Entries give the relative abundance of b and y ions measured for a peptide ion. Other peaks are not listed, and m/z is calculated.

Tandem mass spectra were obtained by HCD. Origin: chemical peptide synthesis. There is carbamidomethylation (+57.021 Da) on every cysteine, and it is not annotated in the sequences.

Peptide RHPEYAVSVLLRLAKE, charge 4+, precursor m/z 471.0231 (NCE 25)
147.587,3 = b2 2+
148.060,18 = y1
260.635,32 = b4 2+
276.155,7 = y2
294.167,51 = b2
342.167,22 = b5 2+
343.554,1 = y9 3+
347.193,1 = y3
376.576,2 = y10 3+
377.685,31 = b6 2+
400.255,1 = y11 3+
421.777,5 = y7 2+
427.219,5 = b7 2+
454.610,3 = y12 3+
460.277,2 = y4
474.605,4 = b12 3+
512.300,1 = b13 3+
514.827,38 = y9 2+
520.263,16 = b4
520.270,16 = b9 2+
529.975,100 = y14 3+
564.361,30 = y10 2+
576.812,1 = b10 2+
599.880,28 = y11 2+
616.378,3 = y5
681.411,34 = y12 2+
683.326,6 = b5
729.462,6 = y6
745.932,5 = y13 2+
754.363,14 = b6
767.946,1 = b13 2+
794.459,2 = y14 2+
803.465,4 = b14 2+
842.546,6 = y7
853.432,1 = b7
1028.646,4 = y9

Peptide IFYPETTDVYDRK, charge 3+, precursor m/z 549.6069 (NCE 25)
261.160,26 = b2
303.214,3 = y2
340.690,1 = y5 2+
398.203,1 = y6 2+
418.241,1 = y3
424.223,3 = b3
448.727,1 = y7 2+
499.251,1 = y8 2+
563.772,2 = y9 2+
581.304,3 = y4
612.299,82 = y10 2+
680.373,3 = y5
693.830,100 = y11 2+
767.365,24 = y12 2+
795.400,2 = y6
896.447,2 = y7
967.441,1 = b8
997.495,4 = y8
1126.537,2 = y9
1223.590,2 = y10

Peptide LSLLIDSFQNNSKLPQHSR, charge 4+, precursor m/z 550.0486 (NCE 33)
175.119,13 = y1
201.123,46 = b2
262.151,7 = y2
312.664,9 = y5 2+
314.207,19 = b3
369.206,2 = y6 2+
399.210,11 = y3
427.292,8 = b4
476.770,7 = y8 2+
527.268,7 = y4
533.791,5 = y9 2+
553.273,3 = y14 3+
590.813,21 = y10 2+
624.321,100 = y5
654.842,16 = y11 2+
695.368,7 = y18 3+
728.376,15 = y12 2+
737.405,26 = y6
771.892,37 = y13 2+
829.406,69 = y14 2+
865.500,8 = y7
885.948,22 = y15 2+
942.490,9 = y16 2+
952.532,7 = y8
1066.575,2 = y9
1180.618,3 = y10

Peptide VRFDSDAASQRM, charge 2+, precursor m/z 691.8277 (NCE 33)
150.058,5 = y1
256.177,17 = b2
306.159,7 = y2
396.188,3 = b7 2+
431.706,3 = b8 2+
434.218,5 = y3
475.222,4 = b9 2+
518.272,55 = b4
521.250,9 = y4
592.287,10 = y5
605.304,5 = b5
617.302,39 = b11 2+
642.294,8 = y11 2+
663.324,100 = y6
720.331,92 = b6
778.351,10 = y7
791.368,17 = b7
862.405,30 = b8
865.383,52 = y8
949.437,14 = b9
980.410,16 = y9
1077.496,9 = b10
1127.479,41 = y10